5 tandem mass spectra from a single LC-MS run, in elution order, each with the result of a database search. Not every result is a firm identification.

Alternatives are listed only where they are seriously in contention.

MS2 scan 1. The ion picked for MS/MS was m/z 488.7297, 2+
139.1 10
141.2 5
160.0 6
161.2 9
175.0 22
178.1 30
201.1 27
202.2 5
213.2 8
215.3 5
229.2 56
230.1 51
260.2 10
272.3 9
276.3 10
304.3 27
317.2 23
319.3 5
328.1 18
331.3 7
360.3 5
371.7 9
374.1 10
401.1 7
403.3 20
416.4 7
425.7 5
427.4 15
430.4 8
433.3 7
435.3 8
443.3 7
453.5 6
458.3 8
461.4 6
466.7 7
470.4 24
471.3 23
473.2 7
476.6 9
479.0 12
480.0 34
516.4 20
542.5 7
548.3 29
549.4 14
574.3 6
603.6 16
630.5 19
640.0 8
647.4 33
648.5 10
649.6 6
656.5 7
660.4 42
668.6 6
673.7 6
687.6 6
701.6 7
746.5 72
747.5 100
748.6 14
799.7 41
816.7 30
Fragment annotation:
y1	175.0
y7	660.4
y8	747.5
y2-NH3	229.2
b3-NH3	213.2
b4 or y3	317.2
y4 or y8²⁺	374.1
prec-H2O²⁺	480.0
y8 13C	748.6
Best candidate: GN[+0.9840]GSSQAGAAR
Match confidence: 0.35

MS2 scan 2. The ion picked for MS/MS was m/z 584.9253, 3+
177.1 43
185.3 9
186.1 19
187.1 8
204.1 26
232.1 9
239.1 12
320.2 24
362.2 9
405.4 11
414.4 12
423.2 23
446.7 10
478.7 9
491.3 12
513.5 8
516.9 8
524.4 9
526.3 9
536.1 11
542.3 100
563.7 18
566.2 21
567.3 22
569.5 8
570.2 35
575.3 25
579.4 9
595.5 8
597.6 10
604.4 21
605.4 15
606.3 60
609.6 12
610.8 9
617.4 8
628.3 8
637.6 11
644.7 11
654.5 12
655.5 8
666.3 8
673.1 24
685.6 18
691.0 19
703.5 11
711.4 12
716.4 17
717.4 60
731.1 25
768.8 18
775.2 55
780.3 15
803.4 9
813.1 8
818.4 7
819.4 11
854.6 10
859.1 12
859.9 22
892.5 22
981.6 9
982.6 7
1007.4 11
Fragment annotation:
y2	204.1
y5	542.3
y10²⁺	637.6
y11²⁺	717.4
y12³⁺	516.9
b2	320.2
b4	617.4
b5	780.3
b8²⁺	606.3
b10²⁺	711.4
y2-H2O	186.1
y5-H2O	524.4
a1	177.1
y12²⁺ or b11²⁺	775.2
Best candidate: [+57.0215]-FDC[+57.0215]HYC[+57.0215]RDPLQGK
Match confidence: 0.50
Other candidates: FD[+57.0215]C[+57.0215]HYC[+57.0215]RDPLQGK, probability 0.20
Too few site-determining ions to place the modification firmly.

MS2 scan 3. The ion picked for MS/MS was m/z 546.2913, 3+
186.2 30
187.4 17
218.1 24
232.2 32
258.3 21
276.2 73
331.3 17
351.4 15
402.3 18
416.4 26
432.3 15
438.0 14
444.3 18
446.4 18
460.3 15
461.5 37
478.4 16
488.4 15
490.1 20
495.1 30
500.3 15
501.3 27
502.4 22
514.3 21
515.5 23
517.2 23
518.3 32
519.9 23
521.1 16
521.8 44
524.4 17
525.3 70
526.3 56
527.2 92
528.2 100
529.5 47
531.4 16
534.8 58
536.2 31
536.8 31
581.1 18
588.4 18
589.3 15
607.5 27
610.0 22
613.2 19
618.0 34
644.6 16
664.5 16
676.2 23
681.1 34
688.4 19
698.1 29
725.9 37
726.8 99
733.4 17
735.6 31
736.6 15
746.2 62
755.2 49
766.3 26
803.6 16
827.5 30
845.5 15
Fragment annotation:
y2	218.1
y3	331.3
y4	478.4
y5	607.5
y7²⁺	446.4
y8²⁺	490.1
y12²⁺	726.8
y13²⁺	755.2
b2	186.2
b4	402.3
b8	845.5
y4-H2O	460.3
b13²⁺ or b7	746.2
Best candidate: KGSEQESVK[+57.0215]EFLAK
Match confidence: 0.25
Other candidates: K[+57.0215]GSEQESVKEFLAK, probability 0.15; KGSEQE[+57.0215]SVKEFLAK, probability 0.15; [+57.0215]-KGSEQESVKEFLAK, probability 0.10
Too few site-determining ions to place the modification firmly.

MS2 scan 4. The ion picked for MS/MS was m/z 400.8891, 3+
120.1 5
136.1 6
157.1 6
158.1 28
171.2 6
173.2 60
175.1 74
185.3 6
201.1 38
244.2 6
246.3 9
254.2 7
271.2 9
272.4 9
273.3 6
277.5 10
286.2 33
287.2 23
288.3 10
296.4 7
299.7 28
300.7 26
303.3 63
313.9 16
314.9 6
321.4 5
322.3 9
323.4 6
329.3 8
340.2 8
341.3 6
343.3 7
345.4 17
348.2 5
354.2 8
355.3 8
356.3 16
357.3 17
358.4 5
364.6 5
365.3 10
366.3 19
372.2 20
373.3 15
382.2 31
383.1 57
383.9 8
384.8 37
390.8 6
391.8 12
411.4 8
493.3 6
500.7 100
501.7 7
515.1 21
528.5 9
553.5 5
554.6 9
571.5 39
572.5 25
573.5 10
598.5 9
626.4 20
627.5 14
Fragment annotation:
y1	175.1
y8²⁺	500.7
b2	201.1
b5	571.5
b5²⁺	286.2
b7²⁺	383.1
y1-H2O	157.1
y1-NH3	158.1
y2-H2O	271.2
b3-H2O	254.2
b4-H2O	382.2
a2	173.2
a3	244.2
y9³⁺ or a4	372.2
imm F	120.1
Best candidate: SLAKK[+43.0058]GHFNR
Match confidence: 0.40
Other candidates: SLAK[+43.0058]KGHFNR, probability 0.15
Too few site-determining ions to place the modification firmly.

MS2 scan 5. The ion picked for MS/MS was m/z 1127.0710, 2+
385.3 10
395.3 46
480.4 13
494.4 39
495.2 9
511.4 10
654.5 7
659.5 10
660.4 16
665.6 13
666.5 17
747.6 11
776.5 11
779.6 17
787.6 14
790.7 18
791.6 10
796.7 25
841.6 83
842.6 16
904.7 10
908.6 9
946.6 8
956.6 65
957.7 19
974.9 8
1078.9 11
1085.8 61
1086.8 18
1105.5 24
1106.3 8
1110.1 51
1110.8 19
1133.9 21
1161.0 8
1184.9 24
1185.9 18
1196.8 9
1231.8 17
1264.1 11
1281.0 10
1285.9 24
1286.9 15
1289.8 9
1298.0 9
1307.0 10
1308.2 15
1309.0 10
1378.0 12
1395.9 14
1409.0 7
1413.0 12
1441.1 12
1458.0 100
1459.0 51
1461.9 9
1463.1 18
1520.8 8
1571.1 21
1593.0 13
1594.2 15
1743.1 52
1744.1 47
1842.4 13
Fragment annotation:
y4	480.4
y7	841.6
y8	956.6
y9	1085.8
y10	1184.9
y11	1285.9
y13	1458.0
y14	1571.1
y16	1743.1
y17	1842.4
b4	511.4
b7	796.7
b12	1298.0
b13	1413.0
b4-NH3	494.4
b6-H2O	665.6
b6-NH3	666.5
b7-NH3	779.6
b12-NH3	1281.0
b13-NH3	1395.9
b4-NH3 13C	495.2
y7 13C	842.6
y8 13C	957.7
y9 13C	1086.8
y10 13C	1185.9
y11 13C	1286.9
y13 13C	1459.0
y16 13C	1744.1
Best candidate: [+57.0215]-QILVGDIGDTVEDPYTSFVK
Match confidence: 0.30

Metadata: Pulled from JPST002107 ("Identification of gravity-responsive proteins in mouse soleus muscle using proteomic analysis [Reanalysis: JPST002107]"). Organism(s): Mus musculus. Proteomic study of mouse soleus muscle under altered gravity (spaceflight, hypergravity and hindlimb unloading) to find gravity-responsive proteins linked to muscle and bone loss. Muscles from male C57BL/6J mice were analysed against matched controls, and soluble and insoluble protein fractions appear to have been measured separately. Peptides were generated by digestion with trypsin. MS2 spectra: CID, acquired on LTQ Orbitrap Elite. Fragments were measured at unit resolution, so match them within 0.5 m/z.